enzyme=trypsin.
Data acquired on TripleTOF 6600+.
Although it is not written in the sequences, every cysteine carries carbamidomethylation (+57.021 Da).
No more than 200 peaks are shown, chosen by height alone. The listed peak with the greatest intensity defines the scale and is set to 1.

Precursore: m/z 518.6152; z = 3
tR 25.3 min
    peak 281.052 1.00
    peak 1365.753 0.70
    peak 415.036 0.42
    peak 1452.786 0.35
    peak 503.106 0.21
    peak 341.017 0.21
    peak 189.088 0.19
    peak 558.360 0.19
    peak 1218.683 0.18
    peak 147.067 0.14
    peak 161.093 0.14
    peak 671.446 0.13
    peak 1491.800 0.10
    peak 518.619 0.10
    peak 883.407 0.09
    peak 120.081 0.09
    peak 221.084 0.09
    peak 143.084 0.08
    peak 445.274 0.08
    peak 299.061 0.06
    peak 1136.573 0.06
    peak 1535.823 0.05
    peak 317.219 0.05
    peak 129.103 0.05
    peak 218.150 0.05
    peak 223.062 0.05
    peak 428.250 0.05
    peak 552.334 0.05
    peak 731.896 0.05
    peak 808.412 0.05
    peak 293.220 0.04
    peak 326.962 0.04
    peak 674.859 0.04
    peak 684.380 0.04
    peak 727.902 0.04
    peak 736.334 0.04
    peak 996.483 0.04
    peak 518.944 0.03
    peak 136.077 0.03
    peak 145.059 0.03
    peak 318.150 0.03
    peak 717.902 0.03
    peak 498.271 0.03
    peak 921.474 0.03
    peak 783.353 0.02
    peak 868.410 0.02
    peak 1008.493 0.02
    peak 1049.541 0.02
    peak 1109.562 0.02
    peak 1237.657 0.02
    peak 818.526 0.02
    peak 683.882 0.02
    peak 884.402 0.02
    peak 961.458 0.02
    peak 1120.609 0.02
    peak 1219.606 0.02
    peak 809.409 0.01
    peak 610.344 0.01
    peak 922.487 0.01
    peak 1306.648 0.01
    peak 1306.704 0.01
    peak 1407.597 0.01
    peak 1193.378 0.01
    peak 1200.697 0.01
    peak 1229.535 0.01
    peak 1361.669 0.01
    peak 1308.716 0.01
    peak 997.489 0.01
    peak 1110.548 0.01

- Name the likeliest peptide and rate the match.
  TSFDREFLLQVAK (99%)

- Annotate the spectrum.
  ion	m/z
y11	1365.753
y12	1452.786
b2	189.088
y5	558.360
y10	1218.683
a2	161.093
y6	671.446
p+++	518.619
b7	883.407
Imm-F	120.081
y4	445.274
y3	317.219
y1-H2O	129.103
y2	218.150
y4-NH3	428.250
y9++	552.334
y11-NH3++	674.859
b6	736.334
b8	996.483
b3-H2O	318.150
y12-H2O++	717.902
b9	1109.562
y7	818.526
b10-H2O	1219.606
b8 13C	997.489